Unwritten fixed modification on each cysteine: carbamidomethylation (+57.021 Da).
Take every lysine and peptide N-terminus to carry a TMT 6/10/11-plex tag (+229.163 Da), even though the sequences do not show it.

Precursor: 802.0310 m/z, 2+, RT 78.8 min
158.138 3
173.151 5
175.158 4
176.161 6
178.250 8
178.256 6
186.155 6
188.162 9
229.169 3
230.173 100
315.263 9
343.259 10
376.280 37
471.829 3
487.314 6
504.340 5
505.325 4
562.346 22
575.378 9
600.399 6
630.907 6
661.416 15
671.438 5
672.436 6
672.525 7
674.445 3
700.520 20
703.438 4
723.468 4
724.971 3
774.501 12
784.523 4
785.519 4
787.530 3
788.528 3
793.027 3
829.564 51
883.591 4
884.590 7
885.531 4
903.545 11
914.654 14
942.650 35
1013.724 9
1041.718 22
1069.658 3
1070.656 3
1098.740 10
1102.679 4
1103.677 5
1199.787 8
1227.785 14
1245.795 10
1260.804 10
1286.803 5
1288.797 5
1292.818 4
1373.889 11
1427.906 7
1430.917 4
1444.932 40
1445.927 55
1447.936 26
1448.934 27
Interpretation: LKEIVGEK, 99%
Modifications: only the fixed ones
Elemental formula: C65[13C]12H134N13[15N]3O19
Mass error: +9.3 ppm
Matched intensity: 58%
Bonds covered: 7 of 7
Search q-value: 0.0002
Neutral mass: 1602.047 Da
Annotation: 376.280 -> y1+ +K, 505.325 -> y2+ +E, 562.346 -> y3+ +G, 661.416 -> y4+ +V, 774.501 -> y5+ +I, 903.545 -> y6+ +E, 1260.804 -> y7+ +K, 630.907 -> y7++, 343.259 -> b1+ +L, 700.520 -> b2+ +K, 829.564 -> b3+ +E, 942.650 -> b4+ +I, 471.829 -> b4++, 1041.718 -> b5+ +V, 1098.740 -> b6+ +G, 1227.785 -> b7+ +E, 487.314 -> y2-H2O+, 885.531 -> y6-H2O+, 315.263 -> a1+, 672.525 -> a2+, 914.654 -> a4+, 1013.724 -> a5+, 1199.787 -> a7+, 793.027 -> prec-H2O++, 600.399 -> internal KEI, 230.173 -> whole tag

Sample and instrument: The sample derives from Desulfitobacterium hafniense DCB-2. The sample: strain: DCB-2; material: cells; extract: OFF-Gel peptide fraction; fraction: 07. Digest: trypsin. Peptides were fragmented with HCD and the spectra were recorded on Orbitrap Fusion Lumos.